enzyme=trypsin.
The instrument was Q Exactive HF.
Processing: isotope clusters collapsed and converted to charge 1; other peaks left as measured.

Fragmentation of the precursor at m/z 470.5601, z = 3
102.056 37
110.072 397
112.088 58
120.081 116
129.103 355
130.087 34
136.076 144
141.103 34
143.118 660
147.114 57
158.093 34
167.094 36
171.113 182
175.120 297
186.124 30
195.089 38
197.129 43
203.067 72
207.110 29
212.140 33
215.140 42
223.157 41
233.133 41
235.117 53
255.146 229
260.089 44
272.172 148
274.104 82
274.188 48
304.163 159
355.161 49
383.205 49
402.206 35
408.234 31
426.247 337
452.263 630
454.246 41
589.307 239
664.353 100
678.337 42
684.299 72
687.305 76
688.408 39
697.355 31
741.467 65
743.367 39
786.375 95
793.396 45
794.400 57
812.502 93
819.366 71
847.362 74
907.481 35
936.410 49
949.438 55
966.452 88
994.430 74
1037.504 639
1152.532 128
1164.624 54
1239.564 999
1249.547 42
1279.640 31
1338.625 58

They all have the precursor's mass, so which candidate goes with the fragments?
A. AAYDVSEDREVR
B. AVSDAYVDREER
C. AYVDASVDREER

B, i.e. AVSDAYVDREER. Matched ions (b and y): 4 for A, 9 for B and 5 for C.

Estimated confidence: 99%
Fragment matches:
1239.564 → y10
143.118 → a2
1037.504 → y8
175.120 → y1
589.307 → y4
171.113 → b2
304.163 → y2
136.076 → immonium Y
1152.532 → y9
786.375 → y6-NH3
274.104 → internal SDA
687.305 → y5-NH3
203.067 → internal SD
112.088 → immonium R-NH3
1338.625 → y11
949.438 → y7-NH3
355.161 → b4-H2O
102.056 → immonium E
402.206 → y6²⁺
158.093 → y1-NH3